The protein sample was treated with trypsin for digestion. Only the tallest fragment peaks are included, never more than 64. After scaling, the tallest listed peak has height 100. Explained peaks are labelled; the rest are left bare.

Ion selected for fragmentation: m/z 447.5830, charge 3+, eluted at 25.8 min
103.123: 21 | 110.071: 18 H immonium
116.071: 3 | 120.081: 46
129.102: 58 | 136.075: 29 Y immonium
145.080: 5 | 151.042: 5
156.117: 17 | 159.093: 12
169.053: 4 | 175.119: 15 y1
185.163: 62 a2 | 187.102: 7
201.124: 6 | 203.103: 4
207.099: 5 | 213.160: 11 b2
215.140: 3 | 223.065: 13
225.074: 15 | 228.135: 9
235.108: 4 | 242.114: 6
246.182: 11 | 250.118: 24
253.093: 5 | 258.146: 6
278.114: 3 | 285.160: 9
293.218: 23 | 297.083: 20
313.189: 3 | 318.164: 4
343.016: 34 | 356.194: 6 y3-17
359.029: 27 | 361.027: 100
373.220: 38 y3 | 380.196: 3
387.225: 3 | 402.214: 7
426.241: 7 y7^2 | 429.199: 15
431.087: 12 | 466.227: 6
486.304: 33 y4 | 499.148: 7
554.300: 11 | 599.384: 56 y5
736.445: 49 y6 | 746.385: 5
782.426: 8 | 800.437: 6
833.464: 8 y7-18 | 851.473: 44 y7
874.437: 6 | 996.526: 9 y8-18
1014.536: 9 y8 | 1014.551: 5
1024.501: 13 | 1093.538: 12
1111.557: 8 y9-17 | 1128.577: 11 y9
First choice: VINYN[Deamidated]HLLPTR
Conf.: 99%
Mods: deamidation on N5
Molecular formula: C61H97N17O17
Calculated monoisotopic mass: 1339.7248 Da
Cleavages seen: 8 of 10
Neutral mass: 1339.727 Da